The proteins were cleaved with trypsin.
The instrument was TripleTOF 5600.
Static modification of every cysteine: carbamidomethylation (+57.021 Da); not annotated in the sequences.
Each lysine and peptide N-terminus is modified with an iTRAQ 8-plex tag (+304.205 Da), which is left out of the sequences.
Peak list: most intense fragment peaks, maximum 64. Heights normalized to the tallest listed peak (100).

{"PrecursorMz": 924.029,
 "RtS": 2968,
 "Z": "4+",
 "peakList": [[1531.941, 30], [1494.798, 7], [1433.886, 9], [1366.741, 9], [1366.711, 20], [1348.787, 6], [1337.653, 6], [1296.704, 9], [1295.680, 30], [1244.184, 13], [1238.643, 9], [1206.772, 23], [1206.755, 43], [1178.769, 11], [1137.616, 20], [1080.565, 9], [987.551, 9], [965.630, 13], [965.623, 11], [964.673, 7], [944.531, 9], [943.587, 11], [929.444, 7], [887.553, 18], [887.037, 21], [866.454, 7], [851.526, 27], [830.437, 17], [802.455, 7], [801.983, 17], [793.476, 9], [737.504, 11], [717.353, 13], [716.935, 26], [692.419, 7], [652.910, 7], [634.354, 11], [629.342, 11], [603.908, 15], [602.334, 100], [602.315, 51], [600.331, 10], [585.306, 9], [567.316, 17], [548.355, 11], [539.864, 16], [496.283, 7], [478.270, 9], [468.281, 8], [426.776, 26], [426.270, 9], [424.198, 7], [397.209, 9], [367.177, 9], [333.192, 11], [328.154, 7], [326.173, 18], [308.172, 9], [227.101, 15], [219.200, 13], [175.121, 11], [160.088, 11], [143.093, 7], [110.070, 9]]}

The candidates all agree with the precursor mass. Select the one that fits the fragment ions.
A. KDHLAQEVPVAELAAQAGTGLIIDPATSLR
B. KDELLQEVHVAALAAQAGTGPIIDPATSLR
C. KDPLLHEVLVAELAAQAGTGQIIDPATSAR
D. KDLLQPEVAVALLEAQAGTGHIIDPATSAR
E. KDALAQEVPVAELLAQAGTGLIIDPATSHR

D = KDLLQPEVAVALLEAQAGTGHIIDPATSAR. Matching the b and y ions to the spectrum gives 3 for A, 3 for B, 7 for C, 22 for D and 3 for E.

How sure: 99%
Ion assignments: 110.070 is H immonium, 175.121 is y1, 308.172 is internal GHI, 326.173 is internal PEV, 333.192 is y3, 397.209 is internal PEVA, 426.776 is b2++, 539.864 is b4++, 567.316 is internal PEVAVA, 585.306 is y6-NH3, 602.334 is y6, 716.935 is b7++, 717.353 is y7, 737.504 is b1, 793.476 is b9-NH3++, 801.983 is b9++, 830.437 is y8, 851.526 is b10++, 887.037 is b11++, 943.587 is b12++, 965.623 is b3, 1080.565 is y10, 1137.616 is y11, 1178.769 is a5, 1206.772 is b5, 1238.643 is y12, 1244.184 is y25++, 1295.680 is y13, 1366.711 is y14, 1531.941 is b8